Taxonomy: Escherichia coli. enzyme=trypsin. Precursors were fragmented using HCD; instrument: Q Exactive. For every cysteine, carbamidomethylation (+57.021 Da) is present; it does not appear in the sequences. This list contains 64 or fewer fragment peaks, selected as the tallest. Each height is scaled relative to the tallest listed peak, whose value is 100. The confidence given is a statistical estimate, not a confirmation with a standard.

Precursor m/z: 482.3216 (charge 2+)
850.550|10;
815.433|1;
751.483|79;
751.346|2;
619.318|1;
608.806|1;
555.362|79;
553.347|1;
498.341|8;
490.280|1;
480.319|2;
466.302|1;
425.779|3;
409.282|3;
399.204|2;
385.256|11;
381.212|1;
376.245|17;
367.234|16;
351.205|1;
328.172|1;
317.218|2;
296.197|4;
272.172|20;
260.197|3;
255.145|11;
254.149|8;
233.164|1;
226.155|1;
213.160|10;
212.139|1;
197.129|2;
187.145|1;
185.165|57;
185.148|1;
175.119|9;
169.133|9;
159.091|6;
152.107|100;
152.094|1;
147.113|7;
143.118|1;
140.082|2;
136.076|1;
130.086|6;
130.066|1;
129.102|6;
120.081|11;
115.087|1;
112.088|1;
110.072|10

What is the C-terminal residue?
Arginine, symbol R.

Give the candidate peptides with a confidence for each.
LVK(cr)GLLPR
Probability correct: 99%

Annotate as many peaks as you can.
y1	175.119
y2	272.172
y3	385.256
y4	498.341
y5	555.362
y6	751.483
y6++	376.245
y7	850.550
y7++	425.779
b2	213.160
b3	409.282
b4	466.302
y2-NH3	255.145
a2	185.165
int. K(cr)G-CO	226.155
int. K(cr)G	254.149
int. VK(cr)	296.197
int. K(cr)GL	367.234
int. K(cr)GLL	480.319
imm. R-NH3	112.088

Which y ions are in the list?
y1, y2, y3, y4, y5, y6 and y7.

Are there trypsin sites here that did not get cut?
No missed sites.

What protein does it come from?
Maltodextrin phosphorylase (malP, P00490), residues 360 to 367.

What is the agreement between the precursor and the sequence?
Error in ppm: +1.0 (calculated m/z 482.3211).